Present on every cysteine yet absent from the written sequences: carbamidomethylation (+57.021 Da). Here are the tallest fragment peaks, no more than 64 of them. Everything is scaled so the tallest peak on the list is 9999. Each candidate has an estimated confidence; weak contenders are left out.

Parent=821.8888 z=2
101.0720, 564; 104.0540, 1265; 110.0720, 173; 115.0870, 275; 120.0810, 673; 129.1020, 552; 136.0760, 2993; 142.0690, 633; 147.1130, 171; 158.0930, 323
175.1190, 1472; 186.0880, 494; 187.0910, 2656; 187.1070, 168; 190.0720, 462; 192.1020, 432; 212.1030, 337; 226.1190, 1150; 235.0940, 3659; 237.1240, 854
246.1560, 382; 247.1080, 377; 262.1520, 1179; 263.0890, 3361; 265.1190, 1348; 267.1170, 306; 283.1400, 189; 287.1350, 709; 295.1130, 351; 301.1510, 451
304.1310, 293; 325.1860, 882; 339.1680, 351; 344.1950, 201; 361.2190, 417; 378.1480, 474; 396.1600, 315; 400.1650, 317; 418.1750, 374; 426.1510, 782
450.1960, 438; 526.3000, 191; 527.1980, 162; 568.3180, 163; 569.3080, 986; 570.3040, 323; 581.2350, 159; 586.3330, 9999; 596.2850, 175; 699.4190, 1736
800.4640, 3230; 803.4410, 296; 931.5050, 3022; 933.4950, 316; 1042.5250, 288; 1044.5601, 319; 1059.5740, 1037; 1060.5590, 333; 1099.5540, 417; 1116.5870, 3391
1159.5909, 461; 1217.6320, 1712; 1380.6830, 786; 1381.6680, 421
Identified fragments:
175.1190  y1
262.1520  y2
361.2190  y3
586.3330  y5
699.4190  y6
800.4640  y7
931.5050  y8
1059.5740  y9
1116.5870  y10
1217.6320  y11
1380.6830  y12
263.0890  b2
426.1510  b3
527.1980  b4
158.0930  y1-NH3
344.1950  y3-NH3
568.3180  y5-H2O
569.3080  y5-NH3
1042.5250  y9-NH3
1099.5540  y10-NH3
235.0940  a2
186.0880  internal-GQ
187.1070  internal-VS
226.1190  internal-PQ
237.1240  internal-YT-CO
247.1080  internal-YT-H2O
265.1190  internal-YT
267.1170  internal-MY-CO
287.1350  internal-TGQ
295.1130  internal-MY
325.1860  internal-PQV
378.1480  internal-MYT-H2O
396.1600  internal-MYT
418.1750  internal-TGQM
450.1960  internal-YTGQ
101.0720  immonium Q
104.0540  immonium M
136.0760  immonium Y
Hits:
- MMYTGQMTIPQVSR - 0.99
Elemental formula: C69H115N19O21S3; Error: -2.8 ppm; Bond coverage: 11 of 13; Protein's organism: Neurospora crassa; Neutral mass: 1641.763 Da

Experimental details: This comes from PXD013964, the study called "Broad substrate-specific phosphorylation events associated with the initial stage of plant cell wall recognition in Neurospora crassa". This one is from Neurospora crassa. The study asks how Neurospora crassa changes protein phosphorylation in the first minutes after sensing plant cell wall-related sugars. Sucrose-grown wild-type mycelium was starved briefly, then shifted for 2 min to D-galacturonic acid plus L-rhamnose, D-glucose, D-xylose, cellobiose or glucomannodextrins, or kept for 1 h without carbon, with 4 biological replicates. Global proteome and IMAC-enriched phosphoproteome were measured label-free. Experimental condition: strain: FGSC 2489; genotype: wild type; medium: Vogel's salts, pre-grown on 2% sucrose; treatment: D-xylose; dose: 2 mM; time: 2 minute. The proteins underwent trypsin digestion. Analysis was carried out on Q Exactive.